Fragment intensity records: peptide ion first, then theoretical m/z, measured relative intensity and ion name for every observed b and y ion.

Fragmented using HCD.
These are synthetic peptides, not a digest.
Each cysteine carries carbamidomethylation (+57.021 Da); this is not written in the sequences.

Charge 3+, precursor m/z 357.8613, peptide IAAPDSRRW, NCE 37
185.128 180 b2
205.097 40 y1
259.153 10 y3 2+
302.669 999 y4 2+
360.183 70 y5 2+
361.198 110 y2
408.709 250 y6 2+
444.228 210 y7 2+
479.746 260 y8 2+
604.331 40 y4
719.358 20 y5
816.411 30 y6

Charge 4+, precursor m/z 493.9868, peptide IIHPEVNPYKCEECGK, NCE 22
227.175 20 b2
295.668 40 b5 2+
345.203 30 b6 2+
364.165 30 y3
364.234 90 b3
390.835 340 y9 3+
391.644 10 y6 2+
402.224 200 b7 2+
428.850 70 y10 3+
455.691 30 y7 2+
494.247 839 b12 3+
537.223 190 y8 2+
582.924 110 y14 3+
585.750 999 y9 2+
590.330 120 b5
620.619 190 y15 3+
622.250 10 y5
642.771 140 y10 2+
689.398 190 b6
692.305 20 y11 2+
782.281 40 y6
803.441 90 b7
805.353 80 y13 2+
910.376 10 y7

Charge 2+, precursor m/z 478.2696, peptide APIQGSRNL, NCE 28
169.097 380 b2
246.145 20 y2
282.181 100 b3
337.683 40 y6 2+
355.701 20 b7 2+
394.225 60 y7 2+
402.246 10 y3
410.240 90 b4
412.722 40 b8 2+
442.751 839 y8 2+
489.278 60 y4
546.299 649 y5
674.358 999 y6
710.394 10 b7
787.442 549 y7
884.495 60 y8

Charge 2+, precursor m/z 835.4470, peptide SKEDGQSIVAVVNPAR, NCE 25
175.119 130 y1
216.134 270 b2
343.209 330 y3
345.177 200 b3
457.252 390 y4
460.204 340 b4
517.225 30 b5
556.320 450 y5
645.284 200 b6
655.389 340 y6
726.426 829 y7
727.884 30 y14 2+
732.316 150 b7
791.931 120 y15 2+
825.494 999 y8
845.400 310 b8
938.578 350 y9
944.468 320 b9
1015.505 160 b10
1025.610 739 y10
1114.574 220 b11
1153.669 170 y11
1210.690 539 y12
1213.642 220 b12
1325.717 350 y13
1327.685 120 b13
1454.760 440 y14

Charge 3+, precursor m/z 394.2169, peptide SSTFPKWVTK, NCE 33
147.113 559 y1
175.071 300 b2
248.160 609 y2
267.158 10 y4 2+
276.119 10 b3
331.205 40 y5 2+
347.229 260 y3
379.732 879 y6 2+
453.266 310 y7 2+
503.790 50 y8 2+
533.308 549 y4
547.306 120 y9 2+
661.403 260 y5
758.456 999 y6
834.414 10 b7
905.524 100 y7

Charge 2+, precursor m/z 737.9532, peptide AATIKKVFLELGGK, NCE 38
143.081 310 b2
147.113 400 y1
204.134 430 y2
244.129 999 b3
261.156 889 y3
357.213 80 b4
374.240 619 y4
503.282 240 y5
559.850 90 y10 2+
613.403 60 b6
616.366 180 y6
666.916 40 y12 2+
702.435 50 y13 2+
712.472 100 b7
763.435 300 y7
859.540 60 b8
862.503 320 y8
972.624 80 b9
990.598 350 y9
1101.667 50 b10
1118.693 180 y10
1231.777 40 y11

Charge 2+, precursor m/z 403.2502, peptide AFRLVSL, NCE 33
132.102 969 y1
219.113 60 b2
219.134 789 y2
375.214 809 b3
488.298 649 b4
587.366 999 b5
674.398 490 b6
734.456 220 y6

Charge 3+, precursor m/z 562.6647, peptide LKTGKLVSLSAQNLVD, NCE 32
134.045 90 y1
233.113 260 y2
242.186 150 b2
343.234 20 b3
370.755 10 b7 2+
400.255 30 b4
470.813 30 b9 2+
514.329 60 b10 2+
528.350 40 b5
549.848 130 b11 2+
613.877 500 b12 2+
641.434 40 b6
670.898 999 b13 2+
727.440 210 b14 2+
740.503 120 b7
827.535 40 b8
940.619 80 b9
1027.651 40 b10
1098.688 70 b11
1226.747 30 b12
1340.790 20 b13

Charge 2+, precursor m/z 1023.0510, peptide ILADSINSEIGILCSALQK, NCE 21
147.113 100 y1
227.175 100 b2
275.171 180 y2
298.213 60 b3
388.255 160 y3
413.239 120 b4
459.293 110 y4
500.271 160 b5
546.325 220 y5
613.356 190 b6
616.339 20 y11 2+
706.355 440 y6
727.398 160 b7
814.430 80 b8
816.935 30 y15 2+
819.439 709 y7
874.448 50 y16 2+
909.967 160 y17 2+
932.523 130 y8
943.473 260 b9
966.509 30 y18 2+
989.545 999 y9
1056.557 370 b10
1102.629 370 y10
1113.579 110 b11
1226.663 240 b12
1231.672 140 y11
1318.703 220 y12
1339.747 110 b13
1432.746 350 y13
1499.777 40 b14
1545.830 60 y14
1586.809 10 b15
1632.863 50 y15
1657.847 30 b16
1747.890 30 y16
1770.931 40 b17
1818.927 30 y17
1898.989 20 b18

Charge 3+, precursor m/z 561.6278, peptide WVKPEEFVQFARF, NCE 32
166.086 420 y1
286.155 60 b2
322.187 80 y2
385.198 120 b6 2+
393.224 190 y3
414.250 70 b3
458.732 180 b7 2+
508.266 120 b8 2+
540.293 639 y4
572.295 50 b9 2+
640.345 100 b5
668.352 999 y5
767.420 370 y6
769.388 180 b6
914.488 140 y7
916.456 130 b7
1015.525 70 b8
1043.531 50 y8

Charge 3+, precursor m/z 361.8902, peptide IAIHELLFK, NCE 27
147.113 170 y1
185.128 70 b2
294.181 170 y2
325.200 20 y5 2+
393.729 999 y6 2+
407.265 60 y3
450.271 150 y7 2+
485.790 300 y8 2+
520.349 70 y4
564.314 120 b5
649.392 170 y5
677.398 80 b6
786.451 210 y6

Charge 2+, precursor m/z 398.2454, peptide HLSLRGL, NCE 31
132.102 10 y1
189.123 20 y2
251.150 280 b2
304.187 20 b5 2+
332.698 10 b6 2+
338.182 20 b3
345.224 30 y3
458.309 40 y4
545.341 999 y5
658.425 799 y6